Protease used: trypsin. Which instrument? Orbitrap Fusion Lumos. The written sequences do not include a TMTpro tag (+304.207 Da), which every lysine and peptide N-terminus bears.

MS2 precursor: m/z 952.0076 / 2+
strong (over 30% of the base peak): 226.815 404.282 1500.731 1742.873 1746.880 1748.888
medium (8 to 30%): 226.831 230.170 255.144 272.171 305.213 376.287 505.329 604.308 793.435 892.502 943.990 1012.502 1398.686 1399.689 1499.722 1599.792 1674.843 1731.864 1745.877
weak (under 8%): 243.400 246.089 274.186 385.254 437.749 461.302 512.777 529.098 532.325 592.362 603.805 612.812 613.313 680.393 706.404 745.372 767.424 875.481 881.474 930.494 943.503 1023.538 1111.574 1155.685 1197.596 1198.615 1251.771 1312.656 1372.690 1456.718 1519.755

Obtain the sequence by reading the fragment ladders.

The neutral mass calculated from the precursor m/z 952.0076 and charge 2+ is 1902.001 Da.

The y ions, taken from the C-terminus, build up from water plus a proton (19.018):
y2 272.171: +253.153 = perhaps P + R (order unknown)
y3 385.254: +113.083 = L/I
y4 532.325: +147.071 = F
y? 1197.596: +665.271 = unidentified residues
y? 1398.686: +201.090 = perhaps N + S (order unknown)
y? 1499.722: +101.036 = T
From the final y ion to the whole peptide (MH+): 403.29 = V with the terminal +304.21

b ions in order from the N-terminus, measured from a proton (1.007):
b1 404.282: +403.275 = V with the terminal +304.21
b2 505.329: +101.047 = T
b3 592.362: +87.033 = S
b4 706.404: +114.042 = N
b5 793.435: +87.031 = S
b6 892.502: +99.067 = V
b7 1023.538: +131.036 = M

b 1023.538 plus y 532.325 differs from the neutral mass plus two protons by 348.15 = unidentified residues

Together the steps give VTSNSVM(348.15 Da)FL(253.153 Da), with each open stretch written as its mass. Any L could be I.

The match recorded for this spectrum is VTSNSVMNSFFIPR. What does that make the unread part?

348.15: NSF, 348.143 by calculation
253.153: PR, 253.154 by calculation
The whole peptide comes to 1901.999 Da, against 1902.001 measured.

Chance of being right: 99%
Peaks accounted for: 272.171 is y2; 385.254 is y3; 532.325 is y4; 1197.596 is y10; 1398.686 is y12; 1499.722 is y13; 404.282 is b1; 505.329 is b2; 592.362 is b3; 706.404 is b4; 793.435 is b5; 892.502 is b6; 1023.538 is b7; 255.144 is y2-NH3; 875.481 is b6-NH3; 1500.731 is b11-H2O; 376.287 is a1; 943.503 is p-NH3 2+; 305.213 is whole tag